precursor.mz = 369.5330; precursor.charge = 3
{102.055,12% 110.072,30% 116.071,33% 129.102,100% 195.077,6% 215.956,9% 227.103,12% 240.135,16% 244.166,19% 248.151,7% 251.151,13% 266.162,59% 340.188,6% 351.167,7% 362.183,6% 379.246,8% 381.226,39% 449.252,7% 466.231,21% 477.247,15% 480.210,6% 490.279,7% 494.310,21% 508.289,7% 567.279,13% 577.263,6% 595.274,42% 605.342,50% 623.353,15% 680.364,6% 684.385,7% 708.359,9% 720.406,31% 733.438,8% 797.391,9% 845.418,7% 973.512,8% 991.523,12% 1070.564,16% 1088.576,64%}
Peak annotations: y1 116.07, y2 244.17, y3 381.23, y4 494.31, y5 623.35, y6 720.41, b8 991.52, y5-H2O 605.34, b4-H2O 466.23, b5-H2O 595.27, b6-H2O 708.36, b7-H2O 845.42, b8-H2O 973.51, a1 102.06, internal PE 227.10, internal IH 251.15, internal HK 266.16, internal PEI 340.19, internal IHK 379.25, internal PEIH 477.25, internal EIHK 508.29, imm(H) 110.07
Possible sequences:
- EEKPEIHKP, confident, 99%
Precursor error: +0.4 ppm
Intensity explained: 61%
Cleavages seen: 6 of 8
Source protein: WD repeat and HMG-box DNA-binding protein 1 (WDHD1, O75717)
Location: 874-882
Observed mass: 1105.577 Da
Residues the ladder does not order: E1-K3

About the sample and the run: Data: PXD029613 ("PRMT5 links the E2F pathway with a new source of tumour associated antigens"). Sampled organism(s): Homo sapiens. The sample: strain: HCT116; material: colon cancer cells. Digestion protocol: none (no protease). Source instrument: Orbitrap Fusion Lumos.